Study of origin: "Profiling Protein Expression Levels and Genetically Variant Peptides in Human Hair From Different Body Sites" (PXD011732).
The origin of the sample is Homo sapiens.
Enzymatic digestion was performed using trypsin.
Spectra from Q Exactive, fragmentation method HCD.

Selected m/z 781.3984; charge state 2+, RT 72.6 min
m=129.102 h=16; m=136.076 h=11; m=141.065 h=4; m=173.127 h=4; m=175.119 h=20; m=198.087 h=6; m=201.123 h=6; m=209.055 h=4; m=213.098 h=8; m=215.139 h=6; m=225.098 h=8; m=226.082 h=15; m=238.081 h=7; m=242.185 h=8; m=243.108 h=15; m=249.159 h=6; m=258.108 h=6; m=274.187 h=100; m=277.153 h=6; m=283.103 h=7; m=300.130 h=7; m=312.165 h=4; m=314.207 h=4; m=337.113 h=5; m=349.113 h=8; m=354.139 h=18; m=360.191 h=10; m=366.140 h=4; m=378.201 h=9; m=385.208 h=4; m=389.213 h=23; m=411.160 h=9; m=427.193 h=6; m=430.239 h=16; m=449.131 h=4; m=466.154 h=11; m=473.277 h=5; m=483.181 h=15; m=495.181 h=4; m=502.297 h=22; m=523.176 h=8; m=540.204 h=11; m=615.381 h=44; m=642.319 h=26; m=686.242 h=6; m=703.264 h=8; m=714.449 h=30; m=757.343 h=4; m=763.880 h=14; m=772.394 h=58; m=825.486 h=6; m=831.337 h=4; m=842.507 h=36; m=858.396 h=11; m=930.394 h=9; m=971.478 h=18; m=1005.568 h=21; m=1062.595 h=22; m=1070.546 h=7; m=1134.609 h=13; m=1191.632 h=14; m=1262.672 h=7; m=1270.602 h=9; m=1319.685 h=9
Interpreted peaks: y1 +R = 175.12, y2 +V = 274.19, y3 +D = 389.21, y4 +L = 502.30, y5 +L = 615.38, y6 +V = 714.45, y7 +Q = 842.51, y8 +Y = 1005.57, y9 +E[+57.0215] = 1191.63, y10 +Q = 1319.69, b2 +QN = 243.11, y7-NH3 = 825.49, b2-H2O = 225.10, b2-NH3 = 226.08, b3-NH3 = 354.14, b4-NH3 = 540.20, b5-NH3 = 703.26, b7-NH3 = 930.39, b10-H2O = 1270.60, precursor-H2O 2+ = 772.39, Imm-Y = 136.08
Candidate sequences: {"QNQE[+57.0215]YQVLLDVR": 0.70}
Neutral mass: 1560.782 Da